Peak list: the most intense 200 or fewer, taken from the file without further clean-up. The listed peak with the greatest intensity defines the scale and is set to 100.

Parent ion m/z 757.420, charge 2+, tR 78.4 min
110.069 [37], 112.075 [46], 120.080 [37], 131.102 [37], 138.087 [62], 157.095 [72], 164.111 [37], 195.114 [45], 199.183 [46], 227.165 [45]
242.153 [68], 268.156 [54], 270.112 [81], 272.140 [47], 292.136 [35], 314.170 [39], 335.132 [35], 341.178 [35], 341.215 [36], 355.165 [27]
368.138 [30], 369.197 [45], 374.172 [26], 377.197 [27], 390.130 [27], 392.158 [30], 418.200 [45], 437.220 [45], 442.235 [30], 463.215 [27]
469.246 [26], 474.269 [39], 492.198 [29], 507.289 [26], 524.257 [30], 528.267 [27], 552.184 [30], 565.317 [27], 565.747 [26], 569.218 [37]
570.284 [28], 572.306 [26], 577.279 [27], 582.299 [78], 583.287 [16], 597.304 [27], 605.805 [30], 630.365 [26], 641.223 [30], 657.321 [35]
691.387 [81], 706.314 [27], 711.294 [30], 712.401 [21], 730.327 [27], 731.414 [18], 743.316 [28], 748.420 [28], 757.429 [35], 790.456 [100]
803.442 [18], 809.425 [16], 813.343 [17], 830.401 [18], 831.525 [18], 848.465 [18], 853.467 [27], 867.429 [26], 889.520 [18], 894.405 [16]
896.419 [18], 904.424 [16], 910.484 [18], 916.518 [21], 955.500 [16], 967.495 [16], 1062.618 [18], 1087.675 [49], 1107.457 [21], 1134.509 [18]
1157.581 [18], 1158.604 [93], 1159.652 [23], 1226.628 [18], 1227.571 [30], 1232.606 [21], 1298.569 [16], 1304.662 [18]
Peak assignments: 691.39: y7+; 790.46: y8+; 889.52: y9+; 1158.60: y12+; 199.18: a2+; 748.42: precursor-H2O++; 120.08: imm F
Best match: LLEPGDVVFAAAGVR
P(correct): 90%
Modifications: none
Bonds covered: 4 of 14
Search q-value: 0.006
Species: Corynebacterium glutamicum
Precursor neutral mass: 1512.825 Da

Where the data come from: Derived from Corynebacterium glutamicum ATCC 13032. Cells disrupted by bead beating; soluble proteins digested in solution with trypsin; ultrafiltered through a 10 kDa filter; nanoLC-MS/MS shotgun (DDA) and SWATH-MS on a TripleTOF 6600. Recorded for this sample: strain: ATCC 13032; genotype: wild type; material: cells; medium: glucose minimal medium; time: late exponential phase; treatment: regular iron; dose: 36 µM iron. Protease for the digest: trypsin. Tandem mass spectra were obtained on TripleTOF 6600.